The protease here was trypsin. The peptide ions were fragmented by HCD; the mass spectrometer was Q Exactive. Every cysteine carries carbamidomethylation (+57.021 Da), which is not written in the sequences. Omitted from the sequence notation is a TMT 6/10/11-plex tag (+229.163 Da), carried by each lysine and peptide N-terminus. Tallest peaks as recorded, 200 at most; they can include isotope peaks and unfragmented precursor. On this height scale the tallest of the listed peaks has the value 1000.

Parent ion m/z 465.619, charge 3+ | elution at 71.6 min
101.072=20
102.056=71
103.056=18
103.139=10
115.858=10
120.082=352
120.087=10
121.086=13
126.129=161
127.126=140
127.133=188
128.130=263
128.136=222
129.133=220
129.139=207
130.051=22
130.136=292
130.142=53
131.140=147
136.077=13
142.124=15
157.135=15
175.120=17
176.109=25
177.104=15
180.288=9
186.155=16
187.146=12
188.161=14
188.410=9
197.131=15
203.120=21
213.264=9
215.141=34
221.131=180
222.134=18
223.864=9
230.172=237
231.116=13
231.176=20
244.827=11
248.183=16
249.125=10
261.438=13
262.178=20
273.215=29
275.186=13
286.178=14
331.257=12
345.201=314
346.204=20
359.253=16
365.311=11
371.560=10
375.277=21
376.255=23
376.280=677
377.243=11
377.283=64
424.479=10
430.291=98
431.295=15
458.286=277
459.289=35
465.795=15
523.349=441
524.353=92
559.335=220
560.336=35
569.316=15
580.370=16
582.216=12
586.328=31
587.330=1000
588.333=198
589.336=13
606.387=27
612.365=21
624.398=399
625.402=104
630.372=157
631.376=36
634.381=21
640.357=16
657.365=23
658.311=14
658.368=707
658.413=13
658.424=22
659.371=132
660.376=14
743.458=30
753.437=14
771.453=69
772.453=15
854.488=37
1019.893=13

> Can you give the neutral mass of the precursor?
1393.835 Da, which is the difference m/z − 1.00728 multiplied by 3.

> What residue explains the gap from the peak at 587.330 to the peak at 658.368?
gap=71.038; residue=alanine (A); residue mass=71.037

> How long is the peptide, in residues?
8 residues long.

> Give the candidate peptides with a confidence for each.
DLEAITFK [99%]

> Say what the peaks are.
102.056: imm. E; 120.082: imm. F; 121.086: imm. F M+1; 126.129: tag reporter; 127.126: tag reporter; 127.133: tag reporter; 128.130: tag reporter; 128.136: tag reporter; 129.133: tag reporter; 129.139: tag reporter; 130.136: tag reporter; 130.142: tag reporter; 131.140: tag reporter; 187.146: int IT-CO; 197.131: int IT-H2O; 215.141: int IT; 221.131: int TF-CO; 222.134: int TF-CO M+1; 230.172: tag ion; 231.116: int TF-H2O; 231.176: tag ion M+1; 249.125: int TF; 262.178: y(2)²⁺; 286.178: int AIT; 345.201: b(1); 346.204: b(1) M+1; 359.253: y(1)-NH3; 376.280: y(1); 377.283: y(1) M+1; 430.291: a(2); 431.295: a(2) M+1; 458.286: b(2); 459.289: b(2) M+1; 523.349: y(2); 524.353: y(2) M+1; 559.335: a(3); 560.336: a(3) M+1; 569.316: b(3)-H2O; 587.330: b(3); 588.333: b(3) M+1; 589.336: b(3) M+2; 606.387: y(3)-H2O; 624.398: y(3); 625.402: y(3) M+1; 630.372: a(4); 631.376: a(4) M+1; 640.357: b(4)-H2O; 658.368: b(4); 659.371: b(4) M+1; 660.376: b(4) M+2; 743.458: a(5); 753.437: b(5)-H2O; 771.453: b(5); 772.453: b(5) M+1; 854.488: b(6)-H2O